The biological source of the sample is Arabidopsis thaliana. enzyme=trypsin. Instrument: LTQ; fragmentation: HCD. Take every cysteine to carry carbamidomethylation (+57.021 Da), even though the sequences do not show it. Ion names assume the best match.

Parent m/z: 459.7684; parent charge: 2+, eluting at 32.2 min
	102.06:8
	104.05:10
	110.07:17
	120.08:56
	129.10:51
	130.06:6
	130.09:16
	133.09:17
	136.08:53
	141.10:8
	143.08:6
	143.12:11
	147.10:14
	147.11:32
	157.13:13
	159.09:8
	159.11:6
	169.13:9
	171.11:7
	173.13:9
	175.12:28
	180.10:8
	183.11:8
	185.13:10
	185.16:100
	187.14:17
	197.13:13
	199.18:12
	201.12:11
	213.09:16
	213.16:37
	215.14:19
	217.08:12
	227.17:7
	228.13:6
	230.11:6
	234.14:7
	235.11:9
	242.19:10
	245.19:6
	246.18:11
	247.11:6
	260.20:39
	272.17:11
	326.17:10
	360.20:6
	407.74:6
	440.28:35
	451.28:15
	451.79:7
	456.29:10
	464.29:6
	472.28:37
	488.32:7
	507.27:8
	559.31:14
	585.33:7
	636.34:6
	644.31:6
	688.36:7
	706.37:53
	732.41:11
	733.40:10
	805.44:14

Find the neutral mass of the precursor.
(m/z − 1.00728) × 2 = 917.522 Da.

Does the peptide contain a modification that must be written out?
Nope.

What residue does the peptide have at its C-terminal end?
K, that is, lysine.

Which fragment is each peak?
147.11 → y1 +K
260.20 → y2 +L
472.28 → y4 +PD
559.31 → y5 +S
706.37 → y6 +F
805.44 → y7 +V
213.16 → b2 +IV
129.10 → y1-H2O
130.09 → y1-NH3
242.19 → y2-H2O
688.36 → y6-H2O
185.16 → a2
326.17 → int. PDL
120.08 → F immonium

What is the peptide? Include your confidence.
IVFSPDLK, 0.99

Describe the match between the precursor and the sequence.
The expected m/z is 459.7684, making the error 0.0 ppm.

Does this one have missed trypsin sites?
None.

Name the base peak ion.
At m/z 185.16: a2, corresponding to the first 2 residues (IV), charge 1+, minus CO.

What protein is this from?
Transcriptional corepressor SEUSS (SEU, Q8W234), residues 443 to 450; the same sequence is also encoded elsewhere (other genes: 5).